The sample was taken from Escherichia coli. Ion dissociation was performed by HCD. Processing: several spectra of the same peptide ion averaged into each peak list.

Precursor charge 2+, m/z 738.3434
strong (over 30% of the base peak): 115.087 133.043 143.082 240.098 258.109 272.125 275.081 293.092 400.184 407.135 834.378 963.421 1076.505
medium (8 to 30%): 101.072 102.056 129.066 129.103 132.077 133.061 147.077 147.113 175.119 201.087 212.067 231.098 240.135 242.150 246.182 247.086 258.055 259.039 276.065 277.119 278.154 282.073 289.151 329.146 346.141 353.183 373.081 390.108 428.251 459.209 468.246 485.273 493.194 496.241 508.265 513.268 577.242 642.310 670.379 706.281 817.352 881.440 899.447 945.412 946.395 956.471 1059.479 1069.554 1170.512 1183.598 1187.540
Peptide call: AAEQLEKEGINC(+57.02)N [99%]
Modified residues: carbamidomethylation on C12
Formula: C59H98N18O24S
Monoisotopic mass: 1474.6722 Da
Organism: Escherichia coli
Ion assignments: y1 = 133.061 | y2 = 293.092 | y3 = 407.135 | y5 = 577.242 | y6 = 706.281 | y7 = 834.378 | y8 = 963.421 | y9 = 1076.505 | b2 = 143.082 | b3 = 272.125 | b4 = 400.184 | b5 = 513.268 | b6 = 642.310 | b8 = 899.447 | b9 = 956.471 | b10 = 1069.554 | b11 = 1183.598 | y2-H2O = 275.081 | y2-NH3 = 276.065 | y3-NH3 = 390.108 | y7-NH3 = 817.352 | y8-H2O = 945.412 | y8-NH3 = 946.395 | y9-NH3 = 1059.479 | y10-NH3 = 1187.540 | b5-NH3 = 496.241 | b8-H2O = 881.440 | a2 = 115.087 | a5 = 485.273 | int. AE = 201.087 | int. EQ-H2O = 240.098 | int. QL = 242.150 | int. EQ = 258.109 | int. AEQ = 329.146 | int. KEGI = 428.251 | imm. Q = 101.072 | imm. E = 102.056 | imm. C(cam) = 133.043